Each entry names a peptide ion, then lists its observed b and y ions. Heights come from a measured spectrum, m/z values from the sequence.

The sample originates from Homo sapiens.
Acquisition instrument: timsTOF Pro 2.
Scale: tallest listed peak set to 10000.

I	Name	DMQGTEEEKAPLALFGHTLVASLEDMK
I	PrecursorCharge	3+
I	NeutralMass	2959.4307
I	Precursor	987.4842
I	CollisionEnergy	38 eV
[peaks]
793.376: 10000 "y7",
892.444: 3918 "y8",
921.495: 4741 "y17²⁺",
957.014: 5156 "y18²⁺",
978.462: 6392 "b18²⁺",
1005.529: 2166 "y9",
1048.425: 6084 "b9",
1106.576: 2681 "y10",
1119.462: 2681 "b10",
1120.057: 2681 "b21²⁺",
1300.657: 5874 "y12"

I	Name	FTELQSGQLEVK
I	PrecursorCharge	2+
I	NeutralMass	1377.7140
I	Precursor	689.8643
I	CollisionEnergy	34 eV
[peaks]
246.181: 1974 "y2",
249.123: 4934 "b2",
375.224: 3223 "y3",
378.166: 4014 "b3",
488.308: 3093 "y4",
491.250: 4146 "b4",
616.366: 2764 "y5",
619.309: 8945 "b5",
673.388: 4604 "y6",
706.341: 5000 "b6",
760.420: 10000 "y7",
763.362: 2106 "b7",
888.479: 6709 "y8",
891.421: 2830 "b8",
1001.563: 4407 "y9",
1004.505: 658 "b9",
1130.605: 724 "y10",
1231.653: 1448 "y11",
1232.616: 1514 "b11"

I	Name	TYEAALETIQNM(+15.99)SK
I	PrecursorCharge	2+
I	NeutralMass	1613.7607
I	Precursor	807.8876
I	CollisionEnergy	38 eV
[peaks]
394.161: 4150 "b3",
465.198: 4717 "b4",
495.223: 9243 "y4",
623.282: 6416 "y5",
649.319: 4150 "b6",
736.366: 7925 "y6",
778.362: 8867 "b7",
837.413: 10000 "y7",
879.409: 9058 "b8",
966.456: 8682 "y8",
1079.540: 6602 "y9",
1120.552: 8301 "b10",
1221.614: 2264 "y11",
1234.595: 7734 "b11"

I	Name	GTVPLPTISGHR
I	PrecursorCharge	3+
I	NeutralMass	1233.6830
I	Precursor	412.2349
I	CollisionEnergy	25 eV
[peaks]
258.145: 5713 "b3",
355.198: 6548 "b4",
369.199: 5713 "y3",
384.212: 9165 "y7²⁺",
456.231: 7144 "y4",
468.282: 6309 "b5",
565.334: 5835 "b6",
569.315: 8809 "y5",
666.382: 5596 "b7",
670.363: 10000 "y6",
767.416: 7856 "y7",
880.500: 1310 "y8"

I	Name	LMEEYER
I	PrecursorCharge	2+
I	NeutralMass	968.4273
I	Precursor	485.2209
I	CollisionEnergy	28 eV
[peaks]
245.132: 2285 "b2",
304.162: 1454 "y2",
374.174: 1335 "b3",
467.225: 3770 "y3",
503.217: 2344 "b4",
596.267: 3679 "y4",
725.310: 10000 "y5",
856.351: 2998 "y6"

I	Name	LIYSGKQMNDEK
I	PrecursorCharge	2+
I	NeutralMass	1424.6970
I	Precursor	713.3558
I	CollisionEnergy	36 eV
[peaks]
390.239: 7017 "b3",
391.182: 10000 "y3",
505.225: 9551 "y4",
636.266: 9849 "y5",
764.324: 6567 "y6",
790.446: 3433 "b7",
921.486: 3879 "b8",
949.441: 4626 "y8",
1036.473: 8955 "y9",
1150.556: 4031 "b10",
1199.536: 7163 "y10"

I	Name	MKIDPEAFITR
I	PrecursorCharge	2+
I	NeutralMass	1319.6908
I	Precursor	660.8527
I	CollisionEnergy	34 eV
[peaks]
260.143: 2196 "b2",
276.167: 2028 "y2",
373.227: 4189 "b3",
389.251: 912 "y3",
488.254: 7432 "b4",
536.319: 1689 "y4",
607.356: 1757 "y5",
736.399: 2061 "y6",
833.452: 10000 "y7",
948.479: 2196 "y8",
1045.539: 743 "b9",
1061.563: 4224 "y9",
1146.586: 777 "b10",
1189.658: 338 "y10"